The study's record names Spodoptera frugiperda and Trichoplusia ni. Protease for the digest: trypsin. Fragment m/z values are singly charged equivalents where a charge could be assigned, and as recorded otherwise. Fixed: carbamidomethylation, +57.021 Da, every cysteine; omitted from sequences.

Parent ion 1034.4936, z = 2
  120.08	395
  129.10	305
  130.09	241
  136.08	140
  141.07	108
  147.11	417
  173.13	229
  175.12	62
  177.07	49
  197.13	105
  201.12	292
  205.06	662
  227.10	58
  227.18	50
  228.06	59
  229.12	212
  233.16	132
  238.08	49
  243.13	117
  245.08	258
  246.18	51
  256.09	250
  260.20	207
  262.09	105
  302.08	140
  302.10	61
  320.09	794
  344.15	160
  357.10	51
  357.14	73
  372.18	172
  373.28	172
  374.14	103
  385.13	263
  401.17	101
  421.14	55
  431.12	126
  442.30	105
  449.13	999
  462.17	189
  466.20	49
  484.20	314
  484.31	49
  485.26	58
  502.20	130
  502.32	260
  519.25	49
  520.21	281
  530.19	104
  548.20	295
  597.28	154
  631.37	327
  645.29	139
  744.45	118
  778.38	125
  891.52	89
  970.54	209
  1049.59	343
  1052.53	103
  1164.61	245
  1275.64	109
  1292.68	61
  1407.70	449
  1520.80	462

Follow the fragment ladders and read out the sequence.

Precursor at m/z 1034.4936 and 2+, hence neutral mass 2066.973 Da.

Start at 19.018 (water plus a proton) and follow the y series from the C-terminus:
y1 147.11: +128.09 = K
y2 260.20: +113.09 = L/I
y3 373.28: +113.08 = L/I
y4 502.32: +129.04 = E
y5 631.37: +129.05 = E
y6 744.45: +113.08 = L/I
y7 891.52: +147.07 = F
y9 1049.59: +158.07 = a gap that could be A + S, or G + T
y10 1164.61: +115.02 = D
y11 1292.68: +128.07 = Q
y12 1407.70: +115.02 = D
y13 1520.80: +113.10 = L/I
The gap from the last y ion to the whole peptide (MH+) is 547.18, which corresponds to residues not identified by this step

Beginning at a proton (1.007), read the b ions from the N-terminus:
b2 205.06: +204.05 = a gap that could be G + M(+15.99)
b3 320.09: +115.03 = D
b4 449.13: +129.04 = E
b5 548.20: +99.07 = V

Together the steps give [gap 204.05]DEVLDQD[gap 158.07]FLEELLK, with each open stretch written as its mass. L stands for leucine or isoleucine, which have the same mass.

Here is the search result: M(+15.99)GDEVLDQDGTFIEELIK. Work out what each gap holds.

204.05 = M(+15.99)G (calculated 204.057)
158.07 = GT (calculated 158.069)
The whole peptide comes to 2066.972 Da, against 2066.973 measured.

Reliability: very strong
Fragment annotation:
  120.08 imm F
  129.10 y1-H2O+
  130.09 y1-NH3+
  141.07 b2-CH4SO+
  147.11 y1+
  177.07 a2+
  201.12 int. EV-CO
  205.06 b2+
  227.18 int. LI
  229.12 int. EV
  243.13 int. IE
  245.08 int. DE
  256.09 b3-CH4SO+
  260.20 y2+
  302.08 b3-H2O+
  320.09 b3+
  344.15 int. DEV
  372.18 int. IEE
  373.28 y3+
  385.13 b4-CH4SO+
  401.17 int. GDEV
  421.14 a4+
  431.12 b4-H2O+
  449.13 b4+
  484.31 y4-H2O+
  485.26 int. IEEL
  502.32 y4+
  519.25 int. FIEE
  520.21 a5+
  530.19 b5-H2O+
  548.20 b5+
  597.28 b6-CH4SO+
  631.37 y5+
  744.45 y6+
  891.52 y7+
  1049.59 y9+
  1164.61 y10+
  1275.64 y11-NH3+
  1292.68 y11+
  1407.70 y12+
  1520.80 y13+